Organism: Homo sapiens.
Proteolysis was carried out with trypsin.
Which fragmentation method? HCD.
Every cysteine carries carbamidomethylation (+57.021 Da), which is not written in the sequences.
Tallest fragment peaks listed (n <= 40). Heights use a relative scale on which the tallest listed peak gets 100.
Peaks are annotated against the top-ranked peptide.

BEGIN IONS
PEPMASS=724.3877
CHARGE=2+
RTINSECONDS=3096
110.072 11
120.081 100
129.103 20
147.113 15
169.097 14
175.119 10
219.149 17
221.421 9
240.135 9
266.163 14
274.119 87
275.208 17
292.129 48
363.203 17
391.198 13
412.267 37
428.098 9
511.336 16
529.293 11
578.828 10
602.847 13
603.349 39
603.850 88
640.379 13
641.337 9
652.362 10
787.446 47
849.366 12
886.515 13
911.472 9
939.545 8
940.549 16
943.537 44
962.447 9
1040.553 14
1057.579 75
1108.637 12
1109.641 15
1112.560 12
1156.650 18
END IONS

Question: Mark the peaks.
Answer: {"y1": 147.113, "y2": 275.208, "y3": 412.267, "y4": 511.336, "y5": 640.379, "y6": 787.446, "y7": 886.515, "y8": 943.537, "y9": 1057.579, "y9^2": 529.293, "y10": 1156.650, "y10^2": 578.828, "y11^2": 652.362, "b3": 292.129, "b4": 391.198, "y1-18": 129.103, "y9-17": 1040.553, "b3-18": 274.119, "a4": 363.203, "internal HK": 266.163, "imm. H": 110.072, "imm. F": 120.081}

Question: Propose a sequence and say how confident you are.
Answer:
1) GSFVNGVFEVHKK [very high]

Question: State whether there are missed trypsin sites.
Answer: Missed cleavage count: 1; located after K12.

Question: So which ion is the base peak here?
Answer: m/z 120.081: imm. F, the immonium ion of phenylalanine.